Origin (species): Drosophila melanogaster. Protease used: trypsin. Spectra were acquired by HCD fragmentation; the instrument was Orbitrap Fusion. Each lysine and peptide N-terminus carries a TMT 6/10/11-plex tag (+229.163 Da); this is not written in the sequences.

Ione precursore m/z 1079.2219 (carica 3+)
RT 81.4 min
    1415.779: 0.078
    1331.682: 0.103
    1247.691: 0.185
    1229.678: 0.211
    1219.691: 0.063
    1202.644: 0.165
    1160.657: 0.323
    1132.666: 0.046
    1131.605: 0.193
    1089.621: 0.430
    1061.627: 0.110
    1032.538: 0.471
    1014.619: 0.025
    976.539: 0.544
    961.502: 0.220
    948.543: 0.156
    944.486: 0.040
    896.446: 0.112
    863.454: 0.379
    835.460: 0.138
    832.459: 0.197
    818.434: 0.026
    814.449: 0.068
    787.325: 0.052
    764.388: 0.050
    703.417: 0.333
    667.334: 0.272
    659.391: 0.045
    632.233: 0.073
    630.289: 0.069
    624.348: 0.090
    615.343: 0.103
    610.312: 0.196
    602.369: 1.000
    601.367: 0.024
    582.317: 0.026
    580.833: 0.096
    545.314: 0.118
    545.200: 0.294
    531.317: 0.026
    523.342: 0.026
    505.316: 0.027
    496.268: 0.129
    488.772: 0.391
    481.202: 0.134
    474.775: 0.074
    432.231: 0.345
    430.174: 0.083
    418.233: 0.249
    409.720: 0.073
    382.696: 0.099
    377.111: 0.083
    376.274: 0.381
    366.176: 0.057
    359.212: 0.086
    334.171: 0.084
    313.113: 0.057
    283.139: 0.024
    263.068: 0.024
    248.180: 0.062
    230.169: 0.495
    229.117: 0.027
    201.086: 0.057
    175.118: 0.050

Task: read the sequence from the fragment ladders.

The precursor sits at m/z 1079.2219 with charge 3+, so the neutral mass is 3234.644 Da.

With water plus a proton (19.018) as the starting point, the y ladder from the C-terminus reads:
y1 376.274: +357.256 = K(+229.16)
y2 505.316: +129.042 = E
y3 602.369: +97.053 = P
y4 703.417: +101.048 = T
y5 832.459: +129.042 = E
y6 961.502: +129.043 = E
y7 1032.538: +71.036 = A
y8 1131.605: +99.067 = V
y9 1202.644: +71.039 = A
y10 1331.682: +129.038 = E
Step from the final y ion to the whole peptide (MH+): 1903.97 = a gap that this step does not resolve

b fragments, read from the N-terminus, starting with one proton (1.007):
b1 359.212: +358.205 = E with the terminal +229.16
b2 496.268: +137.056 = H
b3 610.312: +114.044 = N
b4 667.334: +57.022 = G
b5 764.388: +97.054 = P
b6 863.454: +99.066 = V
b7 976.539: +113.085 = L/I
b8 1089.621: +113.082 = L/I
b9 1160.657: +71.036 = A
b10 1247.691: +87.034 = S
b12 1415.779: +168.088 = tentatively A + P, order unknown

Joining the ladders at b 1415.779 and y 1331.682: 489.20 = a gap that this step does not resolve

Combined: EHNGPVLLAS<168.088><489.20>EAVAEETPEK. These steps give only the mass of each gap. Mass does not tell L from I, so L stands for either.

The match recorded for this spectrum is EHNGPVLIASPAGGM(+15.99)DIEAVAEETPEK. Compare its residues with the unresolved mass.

168.088 = PA (calculated 168.090)
489.20 = GGM(+15.99)DI (calculated 489.189)
The whole peptide comes to 3234.648 Da, against 3234.644 measured.

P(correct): 0.99
Ion assignments: y1 376.274, y2 505.316, y3 602.369, y4 703.417, y5 832.459, y6 961.502, y7 1032.538, y8 1131.605, y9 1202.644, y10 1331.682, b1 359.212, b2 496.268, b3 610.312, b4 667.334, b4++ 334.171, b5 764.388, b5++ 382.696, b6 863.454, b6++ 432.231, b7 976.539, b7++ 488.772, b8 1089.621, b8++ 545.314, b9 1160.657, b9++ 580.833, b10 1247.691, b10++ 624.348, b12 1415.779, b16++ 896.446, y5-H2O 814.449, b10-H2O 1229.678, b10-H2O++ 615.343, a3 582.317, a6 835.460, a7 948.543, a8 1061.627, a9 1132.666, a10 1219.691, internal-EA 201.086, internal-DI 229.117, internal-M(+15.99)D 263.068, internal-PAGG 283.139, internal-GGM(+15.99)D 377.111, internal-PAGGM(+15.99) 430.174, internal-PAGGM(+15.99)D 545.200, tag ion 230.169